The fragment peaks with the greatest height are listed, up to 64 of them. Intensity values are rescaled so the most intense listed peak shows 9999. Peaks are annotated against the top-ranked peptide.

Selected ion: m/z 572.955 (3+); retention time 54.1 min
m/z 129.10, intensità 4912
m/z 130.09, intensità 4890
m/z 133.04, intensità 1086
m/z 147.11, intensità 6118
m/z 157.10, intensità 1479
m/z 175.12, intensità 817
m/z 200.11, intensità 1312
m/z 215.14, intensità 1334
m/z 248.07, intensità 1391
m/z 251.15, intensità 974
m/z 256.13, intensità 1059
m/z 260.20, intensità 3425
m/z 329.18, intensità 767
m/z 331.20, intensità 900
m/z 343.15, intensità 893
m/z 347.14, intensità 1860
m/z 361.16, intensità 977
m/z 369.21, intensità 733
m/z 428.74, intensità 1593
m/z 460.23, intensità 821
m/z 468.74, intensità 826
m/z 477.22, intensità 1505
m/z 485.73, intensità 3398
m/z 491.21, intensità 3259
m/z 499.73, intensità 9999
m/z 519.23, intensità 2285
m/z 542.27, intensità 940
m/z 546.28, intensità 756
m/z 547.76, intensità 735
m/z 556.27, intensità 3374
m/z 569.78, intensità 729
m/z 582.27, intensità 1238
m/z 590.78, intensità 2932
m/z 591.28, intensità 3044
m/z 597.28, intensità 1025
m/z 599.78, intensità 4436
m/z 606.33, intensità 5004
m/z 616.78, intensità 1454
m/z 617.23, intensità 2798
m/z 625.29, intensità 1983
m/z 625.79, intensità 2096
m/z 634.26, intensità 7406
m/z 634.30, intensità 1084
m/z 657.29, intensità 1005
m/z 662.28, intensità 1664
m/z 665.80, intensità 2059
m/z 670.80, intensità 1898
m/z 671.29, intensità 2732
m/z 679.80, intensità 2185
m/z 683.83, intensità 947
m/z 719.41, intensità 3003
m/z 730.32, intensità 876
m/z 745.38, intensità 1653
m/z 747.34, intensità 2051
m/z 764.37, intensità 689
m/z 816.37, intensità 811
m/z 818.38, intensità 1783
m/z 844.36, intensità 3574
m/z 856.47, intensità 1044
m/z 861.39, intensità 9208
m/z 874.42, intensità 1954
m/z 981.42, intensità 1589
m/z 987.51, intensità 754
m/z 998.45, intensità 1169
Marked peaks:
y1 +K	147.11
y2 +I	260.20
y5 +SC[Carbamidomethyl]V	606.33
y6 +I	719.41
y7 +H	856.47
y7^2+	428.74
b1 +[Carbamyl]-R	200.11
b4 +FGD	519.23
b5 +D	634.26
b6 +L	747.34
b7 +N	861.39
b8 +H	998.45
b8^2+	499.73
b9^2+ +I	556.27
b10^2+ +S	599.78
b11^2+ +C[Carbamidomethyl]	679.80
y1-18	129.10
y1-17	130.09
b5-17	617.23
b6-17	730.32
b7-17	844.36
b8-17	981.42
b8-17^2+	491.21
b9-17^2+	547.76
b10-18^2+	590.78
b10-17^2+	591.28
b11-18^2+	670.80
b11-17^2+	671.29
SC[Carbamidomethyl] internal	248.07
HI internal	251.15
ISC[Carbamidomethyl]-18 internal	343.15
SC[Carbamidomethyl]V internal	347.14
ISC[Carbamidomethyl] internal	361.16
ISC[Carbamidomethyl]V internal	460.23
imm(C(cam))	133.04
Top candidate: [Carbamyl]-RFGDDLNHISC[Carbamidomethyl]VIK
Confidence: very strong, 99%
Elemental formula: C73H117N23O23S
Theoretical neutral mass: 1715.8413 Da
Matched intensity: 74%
Backbone bonds with an ion: 11 of 13
Taxon: Homo sapiens
Precursor neutral mass: 1715.843 Da

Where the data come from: Source species: Homo sapiens. Experimental condition: clinical group: histologically normal; time: adult; material: CD4+ T cells; extract: basic reversed-phase peptide fractionation; method: basic reversed-phase fractionation, LTQ Orbitrap Elite; fraction: 12. Protease used: trypsin. The technique used to fragment the peptides was HCD.